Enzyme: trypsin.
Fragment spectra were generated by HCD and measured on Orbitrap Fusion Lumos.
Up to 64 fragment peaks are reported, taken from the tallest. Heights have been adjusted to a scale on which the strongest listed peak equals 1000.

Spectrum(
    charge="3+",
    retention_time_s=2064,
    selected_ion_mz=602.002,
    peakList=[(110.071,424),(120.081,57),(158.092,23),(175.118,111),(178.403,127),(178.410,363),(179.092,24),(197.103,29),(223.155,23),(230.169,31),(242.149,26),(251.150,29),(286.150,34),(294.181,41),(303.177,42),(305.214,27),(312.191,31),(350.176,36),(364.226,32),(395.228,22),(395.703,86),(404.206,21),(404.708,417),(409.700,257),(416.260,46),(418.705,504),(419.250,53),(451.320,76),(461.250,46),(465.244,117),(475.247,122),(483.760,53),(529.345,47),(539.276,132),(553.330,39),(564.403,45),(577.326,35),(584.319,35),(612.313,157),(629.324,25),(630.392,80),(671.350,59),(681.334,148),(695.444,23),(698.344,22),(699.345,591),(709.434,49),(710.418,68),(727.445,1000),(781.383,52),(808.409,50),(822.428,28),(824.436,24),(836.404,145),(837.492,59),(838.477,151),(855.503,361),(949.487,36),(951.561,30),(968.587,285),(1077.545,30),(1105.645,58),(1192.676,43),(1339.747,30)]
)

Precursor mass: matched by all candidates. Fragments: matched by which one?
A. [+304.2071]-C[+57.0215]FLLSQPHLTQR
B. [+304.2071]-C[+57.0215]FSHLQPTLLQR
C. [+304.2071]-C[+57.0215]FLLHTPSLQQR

B = [+304.2071]-C[+57.0215]FSHLQPTLLQR.

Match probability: 99%
Peak labels: 110.07 is imm. H, 120.08 is imm. F, 158.09 is y1-17, 175.12 is y1, 223.16 is internal HL-28, 242.15 is internal LQ, 251.15 is internal HL, 286.15 is y2-17, 294.18 is internal PTL-18, 303.18 is y2, 305.21 is cleaved tag, 312.19 is internal PTL, 364.23 is y6^2, 409.70 is b4-18^2, 416.26 is y3, 418.71 is b4^2, 419.25 is y7-18^2, 465.24 is b1, 475.25 is b5^2, 529.35 is y4, 539.28 is b6^2, 553.33 is y9^2, 584.32 is a2, 612.31 is b2, 629.32 is b8-18^2, 630.39 is y5, 671.35 is a3, 681.33 is b3-18, 699.35 is b3, 709.43 is y6-18, 710.42 is y6-17, 727.45 is y6, 808.41 is a4, 836.40 is b4, 837.49 is y7-18, 838.48 is y7-17, 855.50 is y7, 949.49 is b5, 951.56 is y8-17, 968.59 is y8, 1077.55 is b6, 1105.65 is y9, 1192.68 is y10, 1339.75 is y11